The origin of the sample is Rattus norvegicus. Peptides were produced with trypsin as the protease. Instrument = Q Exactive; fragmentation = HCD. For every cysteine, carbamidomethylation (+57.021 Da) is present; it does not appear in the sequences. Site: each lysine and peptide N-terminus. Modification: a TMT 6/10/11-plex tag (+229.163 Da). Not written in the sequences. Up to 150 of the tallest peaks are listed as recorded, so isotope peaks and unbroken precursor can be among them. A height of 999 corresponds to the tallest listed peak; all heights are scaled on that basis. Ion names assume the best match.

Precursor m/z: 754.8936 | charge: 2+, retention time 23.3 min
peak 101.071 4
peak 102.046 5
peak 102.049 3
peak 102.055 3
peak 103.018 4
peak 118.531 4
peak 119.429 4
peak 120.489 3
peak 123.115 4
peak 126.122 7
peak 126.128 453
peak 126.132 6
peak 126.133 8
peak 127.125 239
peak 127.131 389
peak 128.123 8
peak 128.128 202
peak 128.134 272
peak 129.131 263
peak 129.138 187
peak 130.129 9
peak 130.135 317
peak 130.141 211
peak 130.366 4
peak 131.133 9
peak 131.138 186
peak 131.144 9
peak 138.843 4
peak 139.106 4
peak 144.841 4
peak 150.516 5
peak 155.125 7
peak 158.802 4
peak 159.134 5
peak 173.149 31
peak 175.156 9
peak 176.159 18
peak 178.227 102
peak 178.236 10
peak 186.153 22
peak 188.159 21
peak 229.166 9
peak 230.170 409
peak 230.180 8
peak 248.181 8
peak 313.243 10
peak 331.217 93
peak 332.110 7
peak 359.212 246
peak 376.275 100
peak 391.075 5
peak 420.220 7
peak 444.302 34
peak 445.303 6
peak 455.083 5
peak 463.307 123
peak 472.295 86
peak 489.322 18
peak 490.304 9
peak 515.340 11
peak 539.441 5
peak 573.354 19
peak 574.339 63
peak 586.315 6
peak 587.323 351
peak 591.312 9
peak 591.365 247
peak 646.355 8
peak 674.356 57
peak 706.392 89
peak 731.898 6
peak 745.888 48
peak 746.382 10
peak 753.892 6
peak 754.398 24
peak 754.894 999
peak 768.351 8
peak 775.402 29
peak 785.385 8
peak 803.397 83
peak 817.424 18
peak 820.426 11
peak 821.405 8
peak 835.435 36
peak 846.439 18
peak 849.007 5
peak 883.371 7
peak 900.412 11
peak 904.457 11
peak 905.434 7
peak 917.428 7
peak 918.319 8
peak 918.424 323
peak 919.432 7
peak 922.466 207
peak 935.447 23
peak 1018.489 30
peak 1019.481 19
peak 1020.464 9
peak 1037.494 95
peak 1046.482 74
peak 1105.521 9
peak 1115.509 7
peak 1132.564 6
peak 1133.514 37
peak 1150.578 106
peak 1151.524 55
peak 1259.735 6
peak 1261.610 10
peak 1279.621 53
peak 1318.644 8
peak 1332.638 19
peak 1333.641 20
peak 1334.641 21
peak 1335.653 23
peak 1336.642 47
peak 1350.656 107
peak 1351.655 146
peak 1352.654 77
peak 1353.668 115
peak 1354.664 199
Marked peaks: precursor++ (754.89), reporter (126.13), whole tag (230.17), reporter (127.13), b3 (587.32), b6 (918.42), reporter (130.14), reporter (128.13), reporter (129.13), y3 (591.37), b1 (359.21), reporter (127.13), reporter (130.14), y6 (922.47), reporter (128.13), reporter (129.14), reporter (131.14), y2 (463.31), y8 (1150.58), y1 (376.28), y7 (1037.49), a1 (331.22), y4 (706.39), b2 (472.30), b5 (803.40), b7 (1046.48), y3-NH3 (574.34), b4 (674.36), precursor-H2O++ (745.89), b8 (1133.51), y5 (835.44), a2 (444.30), a7 (1018.49), a5 (775.40), y3-H2O (573.35), y5-H2O (817.42), b6-H2O (900.41), y6-H2O (904.46), reporter (130.13), reporter (131.13), reporter (131.14), a8 (1105.52), y7-NH3 (1020.46), b5-H2O (785.39), reporter (128.12), reporter (126.13), a4 (646.36), int DSE (332.11), b8-H2O (1115.51), y6-NH3 (905.43), reporter (126.12), b6 13C (919.43), y8-H2O (1132.56), reporter (126.13), a2 13C (445.30), immonium Q (101.07), immonium E (102.06)
Top candidate: ELDSEDQSK
Chance of being right: 99%
PTMs: only the fixed ones; Theoretical neutral mass: 1507.7772 Da; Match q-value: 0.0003; Neutral mass: 1507.773 Da